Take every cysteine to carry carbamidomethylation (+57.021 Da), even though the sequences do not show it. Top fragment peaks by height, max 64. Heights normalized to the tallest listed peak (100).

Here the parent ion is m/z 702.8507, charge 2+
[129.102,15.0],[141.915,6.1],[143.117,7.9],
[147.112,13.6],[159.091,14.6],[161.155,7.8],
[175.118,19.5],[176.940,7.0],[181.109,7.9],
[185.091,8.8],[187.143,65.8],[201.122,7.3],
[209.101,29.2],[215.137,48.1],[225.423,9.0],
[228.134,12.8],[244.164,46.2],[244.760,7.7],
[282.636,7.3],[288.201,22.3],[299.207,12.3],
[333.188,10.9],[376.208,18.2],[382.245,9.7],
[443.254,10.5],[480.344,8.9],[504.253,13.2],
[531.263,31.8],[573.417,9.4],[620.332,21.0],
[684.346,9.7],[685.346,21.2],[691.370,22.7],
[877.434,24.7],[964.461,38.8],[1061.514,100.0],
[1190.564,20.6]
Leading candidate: TLEPSGEASTSLGR [very high, 99%]
Modified residues: none
Calculated monoisotopic mass: 1403.6892 Da
Mass error: -1.7 ppm
Share of listed intensity explained: 55%
Backbone bonds with an ion: 7 of 13
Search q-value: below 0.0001
Source protein: BLOC-2 complex member HPS6 (HPS6, Q86YV9)
Observed mass: 1403.687 Da
Ions assigned:
[129.102,15.0] (unknown),[141.915,6.1] (unknown),[143.117,7.9] (unknown),
[147.112,13.6] (unknown),[159.091,14.6] (unknown),[161.155,7.8] (unknown),
[175.118,19.5] (y(1)),[176.940,7.0] (unknown),[181.109,7.9] (unknown),
[185.091,8.8] (internal PS),[187.143,65.8] (a(2)),[201.122,7.3] (internal SL),
[209.101,29.2] (unknown),[215.137,48.1] (b(2)),[225.423,9.0] (unknown),
[228.134,12.8] (unknown),[244.164,46.2] (unknown),[244.760,7.7] (unknown),
[282.636,7.3] (unknown),[288.201,22.3] (unknown),[299.207,12.3] (unknown),
[333.188,10.9] (unknown),[376.208,18.2] (unknown),[382.245,9.7] (unknown),
[443.254,10.5] (unknown),[480.344,8.9] (unknown),[504.253,13.2] (unknown),
[531.263,31.8] (y(11)^2+),[573.417,9.4] (unknown),[620.332,21.0] (y(6)),
[684.346,9.7] (unknown),[685.346,21.2] (unknown),[691.370,22.7] (y(7)),
[877.434,24.7] (y(9)),[964.461,38.8] (y(10)),[1061.514,100.0] (y(11)),
[1190.564,20.6] (y(12))

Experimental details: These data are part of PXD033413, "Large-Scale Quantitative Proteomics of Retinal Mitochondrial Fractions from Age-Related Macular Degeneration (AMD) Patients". The sample is from Homo sapiens. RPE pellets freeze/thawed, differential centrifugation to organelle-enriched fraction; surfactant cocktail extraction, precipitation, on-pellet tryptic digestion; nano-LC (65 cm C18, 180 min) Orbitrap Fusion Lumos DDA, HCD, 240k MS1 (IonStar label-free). Sample conditions: material: retinal pigment epithelium, organelle-enriched fraction; clinical group: no AMD (Minnesota Grading System stage 1). Digestion enzyme: trypsin. Spectra from Orbitrap Fusion Lumos.